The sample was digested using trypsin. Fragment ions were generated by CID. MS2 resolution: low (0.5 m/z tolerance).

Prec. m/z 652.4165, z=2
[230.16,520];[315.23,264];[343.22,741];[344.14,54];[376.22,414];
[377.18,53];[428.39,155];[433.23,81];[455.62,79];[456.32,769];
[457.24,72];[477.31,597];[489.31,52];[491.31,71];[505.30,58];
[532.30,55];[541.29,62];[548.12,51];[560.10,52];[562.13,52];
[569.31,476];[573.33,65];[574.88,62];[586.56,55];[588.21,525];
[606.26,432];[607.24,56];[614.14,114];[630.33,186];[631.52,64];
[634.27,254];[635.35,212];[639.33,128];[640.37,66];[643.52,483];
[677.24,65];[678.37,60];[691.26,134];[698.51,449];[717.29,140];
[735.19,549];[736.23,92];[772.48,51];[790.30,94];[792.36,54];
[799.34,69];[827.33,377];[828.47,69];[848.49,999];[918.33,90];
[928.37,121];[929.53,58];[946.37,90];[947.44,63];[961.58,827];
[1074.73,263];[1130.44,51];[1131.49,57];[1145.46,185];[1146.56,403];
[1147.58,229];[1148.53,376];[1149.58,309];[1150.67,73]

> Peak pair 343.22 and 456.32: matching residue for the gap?
The separation is 113.10, consistent with leucine or isoleucine (L/I) at residue mass 113.08.

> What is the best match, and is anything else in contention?
(+229.16)-LIIEETK(+229.16)
Posterior probability: 99%

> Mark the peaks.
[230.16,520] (?);[315.23,264] (a(1));[343.22,741] (b(1));[344.14,54] (?);[376.22,414] (y(1));
[377.18,53] (y(1) M+1);[428.39,155] (a(2));[433.23,81] (?);[455.62,79] (?);[456.32,769] (b(2));
[457.24,72] (b(2) M+1);[477.31,597] (y(2));[489.31,52] (?);[491.31,71] (?);[505.30,58] (?);
[532.30,55] (?);[541.29,62] (?);[548.12,51] (?);[560.10,52] (?);[562.13,52] (?);
[569.31,476] (b(3));[573.33,65] (?);[574.88,62] (?);[586.56,55] (?);[588.21,525] (?);
[606.26,432] (y(3));[607.24,56] (y(3) M+1);[614.14,114] (?);[630.33,186] (?);[631.52,64] (?);
[634.27,254] (?);[635.35,212] (?);[639.33,128] (?);[640.37,66] (?);[643.52,483] (precursor-18(2+));
[677.24,65] (?);[678.37,60] (?);[691.26,134] (?);[698.51,449] (b(4));[717.29,140] (y(4)-18);
[735.19,549] (y(4));[736.23,92] (y(4) M+1);[772.48,51] (?);[790.30,94] (?);[792.36,54] (?);
[799.34,69] (?);[827.33,377] (b(5));[828.47,69] (b(5) M+1);[848.49,999] (y(5));[918.33,90] (?);
[928.37,121] (?);[929.53,58] (?);[946.37,90] (?);[947.44,63] (?);[961.58,827] (y(6));
[1074.73,263] (?);[1130.44,51] (?);[1131.49,57] (?);[1145.46,185] (?);[1146.56,403] (?);
[1147.58,229] (?);[1148.53,376] (?);[1149.58,309] (?);[1150.67,73] (?)

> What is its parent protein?
Ankyrin-3 (ANK3, Q12955), residues 4313 to 4319.

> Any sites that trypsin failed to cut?
None present.

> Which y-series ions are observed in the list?
y1, y2, y3, y4, y5 and y6.

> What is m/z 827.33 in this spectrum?
m/z: 827.33 | Ion: b(5) | Description: the first 5 residues (LIIEE), charge 1+